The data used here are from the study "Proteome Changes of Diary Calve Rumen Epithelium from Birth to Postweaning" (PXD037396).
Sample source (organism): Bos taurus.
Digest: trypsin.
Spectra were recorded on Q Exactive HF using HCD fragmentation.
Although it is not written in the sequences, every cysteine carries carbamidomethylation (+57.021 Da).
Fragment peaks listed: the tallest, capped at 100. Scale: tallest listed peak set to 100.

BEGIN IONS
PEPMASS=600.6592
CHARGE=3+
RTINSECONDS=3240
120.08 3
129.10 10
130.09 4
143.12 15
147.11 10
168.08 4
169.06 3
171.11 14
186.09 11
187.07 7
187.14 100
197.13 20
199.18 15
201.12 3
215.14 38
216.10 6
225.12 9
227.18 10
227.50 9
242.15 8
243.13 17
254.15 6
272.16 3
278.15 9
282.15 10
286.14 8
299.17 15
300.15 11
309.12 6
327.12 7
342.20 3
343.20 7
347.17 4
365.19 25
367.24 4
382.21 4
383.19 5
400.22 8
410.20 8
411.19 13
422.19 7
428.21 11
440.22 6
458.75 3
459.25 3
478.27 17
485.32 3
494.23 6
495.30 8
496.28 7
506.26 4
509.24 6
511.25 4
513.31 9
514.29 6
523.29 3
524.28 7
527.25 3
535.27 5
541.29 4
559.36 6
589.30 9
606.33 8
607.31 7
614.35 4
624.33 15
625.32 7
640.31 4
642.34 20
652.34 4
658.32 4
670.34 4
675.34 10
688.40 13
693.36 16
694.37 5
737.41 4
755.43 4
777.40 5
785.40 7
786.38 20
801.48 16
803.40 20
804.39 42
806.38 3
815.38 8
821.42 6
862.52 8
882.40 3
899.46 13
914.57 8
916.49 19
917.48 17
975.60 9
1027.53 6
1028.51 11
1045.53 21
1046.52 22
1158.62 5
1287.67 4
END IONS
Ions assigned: none made
Putative peptide: unidentified
Precursor neutral mass: 1798.956 Da